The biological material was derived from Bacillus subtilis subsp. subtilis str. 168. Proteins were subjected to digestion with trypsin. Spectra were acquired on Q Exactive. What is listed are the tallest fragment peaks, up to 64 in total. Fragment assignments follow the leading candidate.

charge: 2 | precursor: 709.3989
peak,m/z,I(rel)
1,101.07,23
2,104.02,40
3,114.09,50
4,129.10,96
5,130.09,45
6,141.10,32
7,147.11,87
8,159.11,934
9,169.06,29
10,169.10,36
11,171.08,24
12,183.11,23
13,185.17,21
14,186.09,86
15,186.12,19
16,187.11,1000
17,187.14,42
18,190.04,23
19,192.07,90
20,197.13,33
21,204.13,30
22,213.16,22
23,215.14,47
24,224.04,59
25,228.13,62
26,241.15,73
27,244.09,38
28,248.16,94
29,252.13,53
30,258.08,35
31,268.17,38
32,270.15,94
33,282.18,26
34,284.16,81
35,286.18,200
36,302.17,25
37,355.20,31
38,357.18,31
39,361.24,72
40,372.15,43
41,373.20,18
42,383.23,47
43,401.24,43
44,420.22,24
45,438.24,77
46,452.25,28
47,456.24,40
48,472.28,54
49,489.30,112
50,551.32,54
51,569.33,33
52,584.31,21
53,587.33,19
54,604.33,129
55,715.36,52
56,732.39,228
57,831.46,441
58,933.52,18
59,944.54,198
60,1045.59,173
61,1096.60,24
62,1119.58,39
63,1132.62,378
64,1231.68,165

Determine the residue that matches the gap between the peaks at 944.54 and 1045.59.
Observed difference: 101.05. Matching residue: threonine (T). Residue mass: 101.05.

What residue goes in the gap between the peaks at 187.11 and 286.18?
For a gap of 99.07, the match is valine (V), with residue mass 99.07.

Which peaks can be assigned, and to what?
y1 +K = 147.11, y2 +T = 248.16, y3 +L = 361.24, y4 +Q = 489.30, y5 +D = 604.33, y6 +Q = 732.39, y7 +V = 831.46, y8 +L = 944.54, y9 +T = 1045.59, y10 +S = 1132.62, y11 +V = 1231.68, b2 +SV = 187.11, b3 +V = 286.18, b6 +STL = 587.33, y1-18 = 129.10, y1-17 = 130.09, y4-17 = 472.28, y6-17 = 715.36, b2-18 = 169.10, b3-18 = 268.17, b4-18 = 355.20, b5-18 = 456.24, b6-18 = 569.33, a2 = 159.11, LV-28 internal = 185.17, TL-28 internal = 187.14, TL-18 internal = 197.13, LV internal = 213.16, TL internal = 215.14, VQ internal = 228.13, QD internal = 244.09, STL-18 internal = 284.16, STL internal = 302.17, DQL internal = 357.18, QDQ internal = 372.15, VSTL internal = 401.24, imm(Q) = 101.07

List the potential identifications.
SVVSTLVQDQLTK, probability 99%

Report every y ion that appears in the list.
y1, y2, y3, y4, y5, y6, y7, y8, y9, y10 and y11.

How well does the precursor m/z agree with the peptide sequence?
A theoretical m/z of 709.3985 puts the error at +0.6 ppm.

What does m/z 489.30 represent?
m/z: 489.30 | Ion: y4 | Description: the last 4 residues (QLTK), charge 1+

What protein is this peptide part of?
Uncharacterized protein YvfG (yvfG, P71066), residues 36 to 48.